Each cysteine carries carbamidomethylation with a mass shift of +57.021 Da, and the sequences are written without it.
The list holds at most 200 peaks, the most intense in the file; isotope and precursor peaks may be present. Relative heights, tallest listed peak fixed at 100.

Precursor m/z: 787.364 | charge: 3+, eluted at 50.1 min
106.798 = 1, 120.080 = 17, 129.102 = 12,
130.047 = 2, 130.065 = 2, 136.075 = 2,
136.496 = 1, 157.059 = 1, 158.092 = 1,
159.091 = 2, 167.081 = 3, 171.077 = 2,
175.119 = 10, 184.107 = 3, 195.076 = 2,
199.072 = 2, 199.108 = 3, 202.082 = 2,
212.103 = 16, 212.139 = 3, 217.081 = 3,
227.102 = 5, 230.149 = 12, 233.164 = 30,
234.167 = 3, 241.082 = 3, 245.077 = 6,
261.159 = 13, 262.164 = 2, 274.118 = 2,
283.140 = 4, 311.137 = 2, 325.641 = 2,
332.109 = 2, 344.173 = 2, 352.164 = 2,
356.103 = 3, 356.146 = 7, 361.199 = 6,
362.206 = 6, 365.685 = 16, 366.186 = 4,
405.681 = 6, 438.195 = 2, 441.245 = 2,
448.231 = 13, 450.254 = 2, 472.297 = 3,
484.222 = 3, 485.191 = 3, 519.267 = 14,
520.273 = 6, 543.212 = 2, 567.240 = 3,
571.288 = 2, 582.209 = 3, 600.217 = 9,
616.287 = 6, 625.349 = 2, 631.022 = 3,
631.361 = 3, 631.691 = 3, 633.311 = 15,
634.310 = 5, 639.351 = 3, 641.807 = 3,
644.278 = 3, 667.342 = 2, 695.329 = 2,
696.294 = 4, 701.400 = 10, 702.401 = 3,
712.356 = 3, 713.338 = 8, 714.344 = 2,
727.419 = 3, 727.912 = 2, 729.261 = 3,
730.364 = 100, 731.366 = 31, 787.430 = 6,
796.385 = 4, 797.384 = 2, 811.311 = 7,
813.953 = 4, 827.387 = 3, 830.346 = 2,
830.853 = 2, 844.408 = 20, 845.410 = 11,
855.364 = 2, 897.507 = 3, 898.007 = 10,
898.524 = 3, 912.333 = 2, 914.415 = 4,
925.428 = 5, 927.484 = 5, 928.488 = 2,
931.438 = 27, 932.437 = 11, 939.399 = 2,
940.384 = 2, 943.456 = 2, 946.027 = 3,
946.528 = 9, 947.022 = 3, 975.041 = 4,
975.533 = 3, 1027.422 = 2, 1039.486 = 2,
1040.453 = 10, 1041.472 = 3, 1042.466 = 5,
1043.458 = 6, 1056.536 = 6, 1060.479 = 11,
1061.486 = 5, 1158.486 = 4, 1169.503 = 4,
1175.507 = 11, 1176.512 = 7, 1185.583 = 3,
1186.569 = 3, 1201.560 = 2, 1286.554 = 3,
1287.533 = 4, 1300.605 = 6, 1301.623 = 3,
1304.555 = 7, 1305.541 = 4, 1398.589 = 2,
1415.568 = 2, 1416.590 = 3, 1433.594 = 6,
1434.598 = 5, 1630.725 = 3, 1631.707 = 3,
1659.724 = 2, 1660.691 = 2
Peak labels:
175.119  y1 +R
361.199  y2 +W
448.231  y3 +S
519.267  y4 +A
633.311  y5 +N
730.364  y6 +P
365.685  y6++
844.408  y7 +N
931.438  y8 +S
1060.479  y9 +E
1175.507  y10 +D
1304.555  y11 +E
1433.594  y12 +E
830.346  y14++ +PE
261.159  b2 +LF
701.400  b6
1056.536  b9 +PEE
1185.583  b10 +E
1300.605  b11 +D
1630.725  b14 +ESN
158.092  y1-NH3
344.173  y2-NH3
616.287  y5-NH3
712.356  y6-H2O
713.338  y6-NH3
827.387  y7-NH3
914.415  y8-NH3
1042.466  y9-H2O
1043.458  y9-NH3
1158.486  y10-NH3
1287.533  y11-NH3
472.297  b4-H2O
641.807  b11-H2O++
233.164  a2
184.107  internal PN-CO
199.072  internal ES-H2O
199.108  internal PE-CO
202.082  internal SN
212.103  internal PN
212.139  internal TK-H2O
217.081  internal ES
227.102  internal PE
230.149  internal TK
245.077  internal ED
274.118  internal SW
283.140  internal PNA
332.109  internal DES
356.146  internal PEE
438.195  internal PNPE
441.245  internal TKPN
485.191  internal PEEE
567.240  internal PNPEE
600.217  internal PEEED
729.261  internal PEEEDE
120.080  immonium F
159.091  immonium W
234.167  a2 iso1
262.164  b2 iso1
366.186  y6++ iso1
520.273  y4 iso1
634.310  y5 iso1
702.401  b6 iso1
714.344  y6-NH3 iso1
731.366  y6 iso1
830.853  y14++ iso1
845.410  y7 iso1
932.437  y8 iso1
1061.486  y9 iso1
1176.512  y10 iso1
1434.598  y12 iso1
Call: LFTKPNPEEEDESNPNASWR (confidence 99%)
PTMs: none
Source protein: glutamine--tRNA ligase (TGME49_217460, A0A125YXL3)
Residues: 722-741
Organism: Toxoplasma gondii
Observed mass: 2359.070 Da
Order not shown by the fragments: L1-F2, T3-N6, P7-E8

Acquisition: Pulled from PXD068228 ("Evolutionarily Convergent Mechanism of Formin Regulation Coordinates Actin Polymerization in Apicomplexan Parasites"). Sample from Toxoplasma gondii ME49. Protease for the digest: trypsin. Measured on Orbitrap Eclipse.